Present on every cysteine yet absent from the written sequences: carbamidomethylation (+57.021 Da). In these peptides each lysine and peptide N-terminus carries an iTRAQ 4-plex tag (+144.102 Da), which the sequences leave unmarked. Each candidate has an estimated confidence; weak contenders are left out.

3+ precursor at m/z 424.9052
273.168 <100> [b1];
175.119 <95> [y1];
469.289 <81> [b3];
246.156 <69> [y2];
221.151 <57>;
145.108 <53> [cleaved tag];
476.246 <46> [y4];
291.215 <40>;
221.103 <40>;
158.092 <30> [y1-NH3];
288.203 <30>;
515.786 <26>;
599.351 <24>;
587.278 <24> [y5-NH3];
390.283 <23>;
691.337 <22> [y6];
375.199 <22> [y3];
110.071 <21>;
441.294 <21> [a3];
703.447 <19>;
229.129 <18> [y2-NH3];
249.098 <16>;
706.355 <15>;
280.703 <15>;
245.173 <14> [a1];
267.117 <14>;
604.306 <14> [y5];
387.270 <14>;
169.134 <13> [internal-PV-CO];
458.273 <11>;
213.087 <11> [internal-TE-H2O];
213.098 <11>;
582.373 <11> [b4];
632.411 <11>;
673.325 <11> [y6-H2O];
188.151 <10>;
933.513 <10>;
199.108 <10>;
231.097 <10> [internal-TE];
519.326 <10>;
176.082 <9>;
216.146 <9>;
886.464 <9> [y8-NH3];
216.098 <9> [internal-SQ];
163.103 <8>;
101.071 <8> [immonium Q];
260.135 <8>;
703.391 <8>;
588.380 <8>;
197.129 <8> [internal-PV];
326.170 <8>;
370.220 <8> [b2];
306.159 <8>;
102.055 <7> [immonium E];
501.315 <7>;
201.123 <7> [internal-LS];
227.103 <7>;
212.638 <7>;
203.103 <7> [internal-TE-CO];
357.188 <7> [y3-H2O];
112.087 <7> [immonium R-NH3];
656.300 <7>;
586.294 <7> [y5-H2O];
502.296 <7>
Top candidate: QPVLSQTEAR 99%
Formula: C51[13C]3H93N16[15N]O18 | Mass error: -1.4 ppm | Share of listed intensity explained: 59% | Cleavages seen: 9 of 9 | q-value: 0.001 | Protein: Proteasome subunit beta type-4 (Psmb4, P99026) | Protein's organism: Mus musculus | Precursor neutral mass: 1271.694 Da | Order not shown by the fragments: none

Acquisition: Sample source (organism): Mus musculus. Conditions of this sample: material: sperm; itraq mix: Cmtm4 knockout and wild type. enzyme=trypsin. MS/MS acquired on Q Exactive.